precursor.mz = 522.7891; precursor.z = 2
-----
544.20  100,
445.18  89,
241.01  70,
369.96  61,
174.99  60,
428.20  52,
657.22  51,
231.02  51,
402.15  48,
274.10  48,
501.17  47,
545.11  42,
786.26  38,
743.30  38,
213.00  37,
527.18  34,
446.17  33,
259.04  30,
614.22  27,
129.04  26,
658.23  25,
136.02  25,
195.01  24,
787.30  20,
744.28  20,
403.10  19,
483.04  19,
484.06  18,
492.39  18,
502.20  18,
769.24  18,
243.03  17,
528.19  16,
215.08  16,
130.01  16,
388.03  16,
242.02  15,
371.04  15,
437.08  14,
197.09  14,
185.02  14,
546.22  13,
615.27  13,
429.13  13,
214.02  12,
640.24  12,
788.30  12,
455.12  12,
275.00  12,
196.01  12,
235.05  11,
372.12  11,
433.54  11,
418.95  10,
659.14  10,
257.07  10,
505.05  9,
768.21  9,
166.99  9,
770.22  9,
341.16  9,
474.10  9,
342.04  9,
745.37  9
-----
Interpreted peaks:
544.20  y4
445.18  y3
241.01  b2-H2O
369.96  b3-H2O
174.99  y1
657.22  y5
231.02  a2
274.10  y2
501.17  b4
545.11  y4 iso1
786.26  y6
446.17  y3 iso1
259.04  b2
658.23  y5 iso1
787.30  y6 iso1
483.04  b4-H2O
502.20  b4 iso1
388.03  b3
371.04  b3-H2O iso1
257.07  y2-NH3
Call: EEELVK[Carbamyl]VR [90%]
Theoretical neutral mass: 1043.5611 Da
Precursor error: +2.4 ppm
Cleavages seen: 6 of 7
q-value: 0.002
From protein: Myosin-9 (MYH9, P35579)
Residues: 851-858
Organism: Homo sapiens
Observed mass: 1043.564 Da
Order taken from the database: none

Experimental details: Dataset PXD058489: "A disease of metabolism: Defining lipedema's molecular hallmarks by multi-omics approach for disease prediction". The sample was prepared from Homo sapiens. The sample: run type: fraction series; material: subcutaneous adipose tissue; fraction: gel slice 1. Peptides were produced with trypsin as the protease. MS used: Orbitrap Fusion Lumos. Fragment masses are of low resolution, good to about 0.5 m/z.